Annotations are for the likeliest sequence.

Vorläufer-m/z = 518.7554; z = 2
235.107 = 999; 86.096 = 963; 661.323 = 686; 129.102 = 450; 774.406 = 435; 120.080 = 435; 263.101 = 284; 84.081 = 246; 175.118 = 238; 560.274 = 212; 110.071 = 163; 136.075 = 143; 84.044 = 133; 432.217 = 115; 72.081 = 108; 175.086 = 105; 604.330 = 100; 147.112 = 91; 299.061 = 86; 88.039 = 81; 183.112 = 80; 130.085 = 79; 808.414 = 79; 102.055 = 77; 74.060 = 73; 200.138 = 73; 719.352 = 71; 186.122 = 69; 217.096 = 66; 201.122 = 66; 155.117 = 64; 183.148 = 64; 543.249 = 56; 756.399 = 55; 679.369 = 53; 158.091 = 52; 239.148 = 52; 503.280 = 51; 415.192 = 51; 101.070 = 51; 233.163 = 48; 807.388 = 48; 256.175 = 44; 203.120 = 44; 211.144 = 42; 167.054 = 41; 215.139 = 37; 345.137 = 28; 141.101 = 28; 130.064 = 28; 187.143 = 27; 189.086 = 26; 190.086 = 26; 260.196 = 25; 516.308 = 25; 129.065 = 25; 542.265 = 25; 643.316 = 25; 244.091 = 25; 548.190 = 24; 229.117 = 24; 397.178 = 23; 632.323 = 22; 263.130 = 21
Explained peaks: y_1 (175.118) | y_3 (432.217) | y_4 (560.274) | y_5 (661.323) | y_6 (774.406) | b_2 (263.101) | y_1-NH3 (158.091) | y_3-NH3 (415.192) | y_4-H2O (542.265) | y_4-NH3 (543.249) | y_5-H2O (643.316) | y_6-H2O (756.399) | a_1 (88.039) | a_2 (235.107) | int LT-CO (187.143) | int LT (215.139) | immonium T (74.060) | immonium E-H2O (84.044) | immonium L/I (86.096) | immonium Q (101.070) | immonium E (102.055) | immonium F (120.080)
Peptide: DFLTQQER
Estimated probability: 99%
Not ruled out: none found
PTMs: none | Theoretical neutral mass: 1035.4985 Da | Precursor mass error: -2.2 ppm | Backbone bonds with an ion: 5 of 7 | Residues the ladder does not order: D1-F2, Q6-E7

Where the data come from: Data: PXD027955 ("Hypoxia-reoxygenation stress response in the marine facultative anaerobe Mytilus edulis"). organism=Mytilus edulis. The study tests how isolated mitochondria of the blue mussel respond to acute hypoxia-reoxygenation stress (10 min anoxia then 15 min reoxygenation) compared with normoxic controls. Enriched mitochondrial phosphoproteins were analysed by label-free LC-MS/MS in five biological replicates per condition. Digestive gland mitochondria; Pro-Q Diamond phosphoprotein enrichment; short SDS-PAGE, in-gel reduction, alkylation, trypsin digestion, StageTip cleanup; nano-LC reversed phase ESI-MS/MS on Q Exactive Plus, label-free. Experimental condition: material: digestive gland mitochondria; extract: phosphoprotein enrichment; treatment: hypoxia-reoxygenation (10 min anoxia, 15 min reoxygenation). The proteins underwent trypsin digestion.